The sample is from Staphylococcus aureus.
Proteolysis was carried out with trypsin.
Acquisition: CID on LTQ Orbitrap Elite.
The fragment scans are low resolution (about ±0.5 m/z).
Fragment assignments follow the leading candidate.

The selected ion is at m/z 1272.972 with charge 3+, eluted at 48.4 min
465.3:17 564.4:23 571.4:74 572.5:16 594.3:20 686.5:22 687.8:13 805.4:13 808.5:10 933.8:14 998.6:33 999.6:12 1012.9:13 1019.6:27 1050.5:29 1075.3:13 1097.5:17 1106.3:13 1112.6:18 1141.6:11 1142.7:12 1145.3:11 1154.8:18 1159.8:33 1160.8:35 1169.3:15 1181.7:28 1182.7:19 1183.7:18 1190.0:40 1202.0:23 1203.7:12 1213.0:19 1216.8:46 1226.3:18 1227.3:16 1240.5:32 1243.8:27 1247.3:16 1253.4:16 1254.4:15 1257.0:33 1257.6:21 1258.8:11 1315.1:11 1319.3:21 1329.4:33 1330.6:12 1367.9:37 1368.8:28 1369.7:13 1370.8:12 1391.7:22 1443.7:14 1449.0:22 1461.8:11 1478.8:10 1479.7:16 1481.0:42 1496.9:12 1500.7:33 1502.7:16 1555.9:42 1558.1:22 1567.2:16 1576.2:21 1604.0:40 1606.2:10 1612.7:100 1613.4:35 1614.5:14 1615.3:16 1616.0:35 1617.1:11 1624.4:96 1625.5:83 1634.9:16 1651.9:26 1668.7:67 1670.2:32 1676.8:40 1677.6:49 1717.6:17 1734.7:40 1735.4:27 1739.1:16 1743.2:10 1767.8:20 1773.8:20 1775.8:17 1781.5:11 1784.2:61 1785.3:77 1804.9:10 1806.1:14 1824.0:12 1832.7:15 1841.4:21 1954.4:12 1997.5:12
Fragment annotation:
y5	571.4
y6 +N[Deamidated]	686.5
y10	1181.7
y12 +GE	1367.9
y13 +L	1481.0
y20^2	1202.0
y27^2	1612.7
y28^2 +E	1676.8
y29^2 +D	1734.7
y30^2 +V	1784.2
y30^3	1190.0
b4	465.3
b5 +E	594.3
b8 +PQN	933.8
b10 +LI	1159.8
b15	1804.9
b19^2	1169.3
b25^2	1502.7
b10-17	1142.7
b20-18^2	1216.8
y5 isotope	572.5
y10 isotope	1182.7
y12 isotope	1368.8
b15 isotope	1806.1
Shortlist:
#1 HLVDEPQNLIKQNC[Carbamidomethyl]DQFEKLGEYGFQN[Deamidated]ALIVR [0.80]